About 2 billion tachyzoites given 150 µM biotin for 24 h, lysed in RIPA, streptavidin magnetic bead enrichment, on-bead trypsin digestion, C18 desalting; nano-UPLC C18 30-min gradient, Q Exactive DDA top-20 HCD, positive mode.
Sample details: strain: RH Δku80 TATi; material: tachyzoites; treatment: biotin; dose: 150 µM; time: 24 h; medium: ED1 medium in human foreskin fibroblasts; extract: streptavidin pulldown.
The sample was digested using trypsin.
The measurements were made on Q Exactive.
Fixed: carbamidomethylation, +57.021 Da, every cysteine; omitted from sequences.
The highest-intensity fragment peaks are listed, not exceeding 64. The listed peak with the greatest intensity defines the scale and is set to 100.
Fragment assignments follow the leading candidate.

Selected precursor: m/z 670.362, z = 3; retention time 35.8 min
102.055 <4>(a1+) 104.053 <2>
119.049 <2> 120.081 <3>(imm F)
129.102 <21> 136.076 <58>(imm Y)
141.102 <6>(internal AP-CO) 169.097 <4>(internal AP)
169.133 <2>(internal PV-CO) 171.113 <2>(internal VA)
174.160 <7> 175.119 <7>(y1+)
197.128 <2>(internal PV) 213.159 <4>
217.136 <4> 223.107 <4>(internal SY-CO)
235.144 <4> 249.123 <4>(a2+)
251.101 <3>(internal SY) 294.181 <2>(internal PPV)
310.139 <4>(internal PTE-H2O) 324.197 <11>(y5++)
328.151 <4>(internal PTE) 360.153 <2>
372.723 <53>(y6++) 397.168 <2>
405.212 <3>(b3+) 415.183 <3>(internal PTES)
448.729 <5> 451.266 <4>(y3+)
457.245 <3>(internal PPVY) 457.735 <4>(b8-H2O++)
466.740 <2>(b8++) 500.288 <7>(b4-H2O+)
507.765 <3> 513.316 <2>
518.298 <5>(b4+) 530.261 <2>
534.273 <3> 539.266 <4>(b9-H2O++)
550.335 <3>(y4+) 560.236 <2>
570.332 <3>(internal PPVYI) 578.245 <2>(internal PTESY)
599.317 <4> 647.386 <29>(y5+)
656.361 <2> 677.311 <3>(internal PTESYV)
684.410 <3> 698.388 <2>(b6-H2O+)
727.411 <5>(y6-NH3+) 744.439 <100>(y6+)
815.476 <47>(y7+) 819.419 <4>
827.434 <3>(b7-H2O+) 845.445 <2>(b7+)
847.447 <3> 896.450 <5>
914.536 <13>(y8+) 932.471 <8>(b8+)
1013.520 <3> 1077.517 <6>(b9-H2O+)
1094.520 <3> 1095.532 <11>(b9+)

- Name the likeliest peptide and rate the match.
  * EFKLPTESYVAPPVYIR (prob. 99%)

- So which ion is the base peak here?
  The peak at m/z 744.439 is the ion y6+, which here means the last 6 residues (PPVYIR), charge 1+.

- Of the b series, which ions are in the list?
  b3, b4, b7, b8 and b9.

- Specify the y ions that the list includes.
  y1, y3, y4, y5, y6, y7 and y8.

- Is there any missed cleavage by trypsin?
  1, after K3.